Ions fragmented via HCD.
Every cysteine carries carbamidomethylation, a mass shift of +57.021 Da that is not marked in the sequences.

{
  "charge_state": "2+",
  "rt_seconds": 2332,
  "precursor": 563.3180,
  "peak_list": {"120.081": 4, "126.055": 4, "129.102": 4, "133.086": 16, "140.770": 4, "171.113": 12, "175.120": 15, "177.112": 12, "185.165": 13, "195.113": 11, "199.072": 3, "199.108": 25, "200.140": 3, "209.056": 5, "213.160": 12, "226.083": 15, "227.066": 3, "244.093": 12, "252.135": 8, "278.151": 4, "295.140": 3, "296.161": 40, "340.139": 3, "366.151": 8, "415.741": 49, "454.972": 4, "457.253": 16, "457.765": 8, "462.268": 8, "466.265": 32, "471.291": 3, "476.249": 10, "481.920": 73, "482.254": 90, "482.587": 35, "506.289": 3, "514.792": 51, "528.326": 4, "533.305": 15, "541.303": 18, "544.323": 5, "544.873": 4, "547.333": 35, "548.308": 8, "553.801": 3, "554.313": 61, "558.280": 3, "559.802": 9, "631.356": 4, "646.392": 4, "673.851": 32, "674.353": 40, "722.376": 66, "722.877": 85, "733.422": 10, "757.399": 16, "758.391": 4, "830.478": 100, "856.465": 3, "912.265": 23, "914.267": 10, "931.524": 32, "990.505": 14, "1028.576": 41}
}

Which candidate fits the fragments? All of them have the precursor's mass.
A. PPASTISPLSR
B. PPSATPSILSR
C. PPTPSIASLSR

C fits best. Matched ions (b and y): 6 for A, 6 for B and 13 for C.

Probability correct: 99%
Matched peaks: y8 at 830.48, precursor-H2O(2+) at 554.31, y10(2+) at 514.79, y8(2+) at 415.74, y10 at 1028.58, b3 at 296.16, y9 at 931.52, y9(2+) at 466.27, y5 at 533.31, y1 at 175.12, b2 at 195.11, y7 at 733.42, y4 at 462.27, y6 at 646.39, b3-H2O at 278.15